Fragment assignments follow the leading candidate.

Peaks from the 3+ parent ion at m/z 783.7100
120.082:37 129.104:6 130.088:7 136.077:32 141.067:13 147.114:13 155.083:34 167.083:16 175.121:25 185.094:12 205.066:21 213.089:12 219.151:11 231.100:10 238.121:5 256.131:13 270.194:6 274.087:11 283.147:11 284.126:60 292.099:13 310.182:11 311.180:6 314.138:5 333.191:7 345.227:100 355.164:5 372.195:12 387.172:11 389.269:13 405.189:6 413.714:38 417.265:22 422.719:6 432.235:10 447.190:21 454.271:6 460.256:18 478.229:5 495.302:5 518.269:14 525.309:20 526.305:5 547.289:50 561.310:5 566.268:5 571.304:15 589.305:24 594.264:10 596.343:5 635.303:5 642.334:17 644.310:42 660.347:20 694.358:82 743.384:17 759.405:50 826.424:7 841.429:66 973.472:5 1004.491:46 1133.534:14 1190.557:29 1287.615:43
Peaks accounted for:
mz,ion
175.121,y1
345.227,y3
460.256,y4
547.289,y5
694.358,y6
841.429,y7
1004.491,y8
1133.534,y9
1190.557,y10
1287.615,y11
644.310,y11^2
205.066,b2
292.099,b3
518.269,b5
589.305,b6
660.347,b7
270.194,y2-18
635.303,y11-18^2
141.067,b2-64
274.087,b3-18
387.172,b4-18
454.271,b5-64
525.309,b6-64
596.343,b7-64
642.334,b7-18
743.384,b8-18
973.472,b10-18
561.310,a6
155.083,internal-PG
213.089,internal-TE-18
231.100,internal-TE
284.126,internal-PGE
355.164,internal-EAPG
447.190,internal-PGEY
594.264,internal-PGEYF
120.082,Imm-F
136.077,Imm-Y
Suggested sequence: M(ox)GSLLAATTEAPGEYFFSDGIR
P(correct): 99%
Mods: oxidation on M1 | Chemical formula: C104H157N25O35S | Mass error: +3.7 ppm | Intensity explained: 75% | Cleavages seen: 15 of 21 | Protein: Inosine-5'-monophosphate dehydrogenase 2 (IMPDH2, P12268) | Residues: 386-407 | Stretches of unproven order: M1-G2, T8-A11, G20-I21

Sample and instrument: Species sampled: Homo sapiens. Precursors were fragmented using HCD.